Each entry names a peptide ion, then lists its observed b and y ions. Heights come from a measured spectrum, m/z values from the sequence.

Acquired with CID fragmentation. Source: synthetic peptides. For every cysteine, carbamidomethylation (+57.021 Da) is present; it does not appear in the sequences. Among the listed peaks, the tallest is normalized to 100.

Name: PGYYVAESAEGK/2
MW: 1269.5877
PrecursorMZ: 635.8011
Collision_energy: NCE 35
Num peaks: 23
204.134 8 y2
318.145 32 b3
333.177 4 y3
346.167 1 y7^2
404.214 7 y4
477.232 1 y9^2
481.208 36 b4
491.246 26 y5
558.764 3 y10^2
580.277 44 b5
587.275 4 y11^2
620.289 32 y6
651.314 14 b6
691.326 100 y7
780.356 14 b7
790.394 76 y8
867.388 4 b8
938.425 4 b9
953.457 55 y9
1067.468 17 b10
1116.521 24 y10
1124.490 4 b11
1173.542 21 y11

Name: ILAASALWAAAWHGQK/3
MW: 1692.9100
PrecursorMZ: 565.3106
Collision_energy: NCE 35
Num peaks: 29
227.175 5 b2
235.130 1 y4^2
275.171 1 y2
298.213 1 b3
328.169 1 y5^2
332.193 1 y3
363.688 1 y6^2
369.250 1 b4
399.206 1 y7^2
434.725 1 y8^2
456.282 1 b5
469.252 1 y4
527.765 2 y9^2
584.307 1 y10^2
619.825 1 y11^2
640.403 1 b7
655.331 1 y5
663.341 4 y12^2
681.870 1 b13^2
698.860 7 y13^2
710.380 1 b14^2
726.368 1 y6
734.378 100 y14^2
790.920 9 y15^2
797.405 1 y7
826.482 1 b8
868.442 1 y8
968.556 1 b10
1054.522 1 y9

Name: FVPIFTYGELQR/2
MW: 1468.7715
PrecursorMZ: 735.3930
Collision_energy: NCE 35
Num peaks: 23
247.144 2 b2
303.178 1 y2
344.197 1 b3
416.262 1 y3
457.281 1 b4
507.256 1 y8^2
545.304 2 y4
563.798 1 y9^2
602.326 6 y5
604.349 4 b5
612.325 100 y10^2
661.859 1 y11^2
705.397 3 b6
765.389 3 y6
866.437 5 y7
868.460 3 b7
925.482 2 b8
1013.505 7 y8
1054.524 1 b9
1126.589 1 y9
1167.609 1 b10
1223.642 11 y10
1295.667 2 b11

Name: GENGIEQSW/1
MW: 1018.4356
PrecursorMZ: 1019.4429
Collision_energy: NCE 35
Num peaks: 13
292.129 4 y2
301.114 1 b3
358.136 2 b4
420.188 9 y3
471.220 10 b5
549.230 21 y4
600.262 18 b6
662.314 4 y5
719.336 8 y6
728.321 59 b7
815.353 100 b8
833.379 40 y7
962.421 1 y8

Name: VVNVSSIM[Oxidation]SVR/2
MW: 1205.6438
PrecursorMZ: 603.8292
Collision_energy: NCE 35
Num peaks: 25
175.119 2 y1
199.144 7 b2
274.187 4 y2
311.173 1 y5^2
313.187 25 b3
354.689 1 y6^2
361.219 13 y3
398.205 1 y7^2
412.255 29 b4
447.739 1 y8^2
499.287 11 b5
504.761 26 y9^2
508.255 18 y4
554.295 3 y10^2
586.320 13 b6
621.339 14 y5
699.404 4 b7
708.371 30 y6
795.403 100 y7
846.439 9 b8
894.471 14 y8
933.471 3 b9
1008.514 33 y9
1032.539 6 b10
1107.583 1 y10

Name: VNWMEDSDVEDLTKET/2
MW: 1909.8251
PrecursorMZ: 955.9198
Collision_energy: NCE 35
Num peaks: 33
377.203 19 y3
400.198 21 b3
478.251 22 y4
525.253 3 y9^2
531.238 8 b4
591.335 16 y5
626.283 2 y11^2
660.281 17 b5
690.804 3 y12^2
706.362 44 y6
756.325 4 y13^2
775.308 21 b6
831.869 14 b14^2
835.404 43 y7
849.364 100 y14^2
862.340 14 b7
896.391 93 b15^2
906.386 10 y15^2
934.473 27 y8
977.367 13 b8
1049.500 18 y9
1076.435 27 b9
1136.532 36 y10
1205.478 33 b10
1251.559 46 y11
1320.505 19 b11
1380.601 52 y12
1433.589 38 b12
1511.642 29 y13
1534.637 37 b13
1662.732 16 b14
1697.721 9 y14
1791.774 1 b15

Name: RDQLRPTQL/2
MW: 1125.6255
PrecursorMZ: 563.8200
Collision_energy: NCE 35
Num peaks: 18
257.143 1 b4^2
260.160 10 y2
272.135 85 b2
335.193 16 b5^2
361.208 5 y3
364.227 1 y6^2
400.194 14 b3
434.243 20 b7^2
458.261 51 y4
513.278 20 b4
614.362 9 y5
669.379 35 b5
727.446 16 y6
766.432 1 b6
855.505 100 y7
867.480 1 b7
970.532 22 y8
995.538 1 b8

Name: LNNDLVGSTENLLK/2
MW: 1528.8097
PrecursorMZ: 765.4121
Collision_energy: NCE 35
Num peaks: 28
228.134 1 b2
260.197 2 y2
342.177 1 b3
373.281 1 y3
431.237 1 y8^2
457.204 8 b4
487.324 4 y4
537.314 1 y10^2
570.288 8 b5
616.366 4 y5
651.849 4 y12^2
669.357 17 b6
708.870 2 y13^2
717.414 9 y6
726.378 3 b7
804.446 11 y7
813.410 2 b8
861.468 100 y8
914.458 1 b9
960.536 39 y9
1043.500 1 b10
1073.620 10 y10
1157.543 1 b11
1188.647 5 y11
1270.627 3 b12
1302.690 5 y12
1383.711 3 b13
1416.733 1 y13

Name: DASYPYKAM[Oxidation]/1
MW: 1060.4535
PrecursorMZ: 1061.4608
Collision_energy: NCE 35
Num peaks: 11
365.185 7 y3
437.167 1 b4
528.249 3 y4
534.219 2 b5
625.301 100 y5
697.283 5 b6
788.365 20 y6
825.378 10 b7
875.397 20 y7
896.415 98 b8
946.434 55 y8

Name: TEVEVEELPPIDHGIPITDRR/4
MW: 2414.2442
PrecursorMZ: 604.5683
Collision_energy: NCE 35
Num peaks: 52
175.119 1 y1
183.103 1 y4^3
223.627 1 y3^2
231.098 12 b2
253.149 1 y6^3
274.151 1 y4^2
290.843 1 y7^3
330.166 5 b3
331.220 2 y2
355.537 1 y9^3
379.219 2 y6^2
393.879 1 y10^3
431.574 1 y11^3
446.247 1 y3
459.209 5 b4
463.925 3 y12^3
464.272 3 y8^2
496.276 100 y13^3
532.802 4 y9^2
533.970 14 y14^3
547.295 9 y4
558.277 7 b5
590.315 3 y10^2
619.999 9 y16^3
646.857 1 y11^2
660.379 2 y5
687.320 3 b6
695.383 6 y12^2
696.036 28 y18^3
729.059 17 y19^3
743.910 64 y13^2
744.864 13 b13^2
757.432 1 y6
773.375 3 b14^2
800.452 9 y14^2
816.362 8 b7
829.917 1 b15^2
864.973 6 y15^2
870.516 1 y7
878.444 1 b16^2
929.446 13 b8
929.495 13 y16^2
979.029 5 y17^2
985.509 1 b18^2
1026.499 1 b9
1043.023 1 b19^2
1043.550 1 y18^2
1064.596 1 y9
1157.605 1 y20^2
1236.636 1 b11
1351.663 1 b12
1755.880 1 b16

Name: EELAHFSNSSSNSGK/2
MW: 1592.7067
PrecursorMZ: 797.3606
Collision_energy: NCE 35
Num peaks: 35
259.092 3 b2
291.166 4 y3
333.656 1 y7^2
372.177 5 b3
405.209 4 y4
434.194 1 y9^2
443.214 3 b4
492.241 7 y5
508.228 1 b9^2
576.257 52 y11^2
579.273 9 y6
580.273 27 b5
595.260 1 b11^2
611.776 25 y12^2
652.281 1 b12^2
666.305 12 y7
668.318 31 y13^2
695.797 2 b13^2
727.341 31 b6
732.839 9 y14^2
780.348 39 y8
814.373 7 b7
867.380 82 y9
928.416 5 b8
1014.449 100 y10
1015.448 35 b9
1102.480 3 b10
1151.508 53 y11
1189.512 3 b11
1222.545 13 y12
1303.555 5 b12
1335.629 2 y13
1390.587 4 b13
1447.608 4 b14
1464.671 1 y14

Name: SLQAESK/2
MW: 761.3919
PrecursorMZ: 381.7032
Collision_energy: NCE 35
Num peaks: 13
147.113 1 y1
201.123 33 b2
234.145 7 y2
281.645 8 y5^2
329.182 7 b3
338.187 2 y6^2
363.187 3 y3
400.219 2 b4
434.225 26 y4
529.262 4 b5
562.283 100 y5
616.294 1 b6
675.367 1 y6